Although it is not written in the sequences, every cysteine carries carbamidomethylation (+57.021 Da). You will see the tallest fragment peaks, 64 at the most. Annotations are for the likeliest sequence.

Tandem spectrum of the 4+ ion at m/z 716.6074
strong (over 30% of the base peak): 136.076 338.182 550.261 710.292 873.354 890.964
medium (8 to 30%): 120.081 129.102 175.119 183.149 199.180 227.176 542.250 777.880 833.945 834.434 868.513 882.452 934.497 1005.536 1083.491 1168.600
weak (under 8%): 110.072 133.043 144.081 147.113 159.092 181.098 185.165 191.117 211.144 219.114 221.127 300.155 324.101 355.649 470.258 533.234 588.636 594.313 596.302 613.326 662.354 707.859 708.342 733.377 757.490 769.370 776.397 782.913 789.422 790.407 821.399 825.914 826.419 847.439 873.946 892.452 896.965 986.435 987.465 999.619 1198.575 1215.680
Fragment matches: imm H 110.072, imm C(cam) 133.043, imm Y 136.076, y1 175.119, PL-28 internal 183.149, a2 199.180, PL internal 211.144, b2 227.176, N[+0.9840]AL internal 300.155, YC internal 324.101, y2 338.182, y5^2+ 355.649, b4 470.258, y4-17 533.234, y8^2+ 542.250, y4 550.261, b16^3+ 594.313, y5 710.292, b14-18^2+ 789.422, b15^2+ 833.945, y6 873.354, b16-17^2+ 882.452, b16^2+ 890.964, b8 934.497, y7 986.435, b9 1005.536, y8 1083.491, b10 1168.600
Match: IIENLHDVAYKN[+0.9840]ALANPLYCPDYR
How sure: 0.85
Could also be: IIENLHDVAYKNALAN[+0.9840]PLYCPDYR, probability 0.05
The site of the modification is ambiguous.
Formula: C129H195N33O39S
Theoretical neutral mass: 2862.4011 Da
Cleavages seen: 13 of 23
Source protein: Cytochrome b-c1 complex subunit 2, mitochondrial (Uqcrc2, Q9DB77)
Residues: 173-196
Taxon: Mus musculus
Order not shown by the fragments: E3-N4, L5-V8, K11-A15, P21-D22

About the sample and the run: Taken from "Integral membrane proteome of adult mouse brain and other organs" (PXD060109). The sample analysed here came from Mus musculus. Cleavage enzyme: trypsin.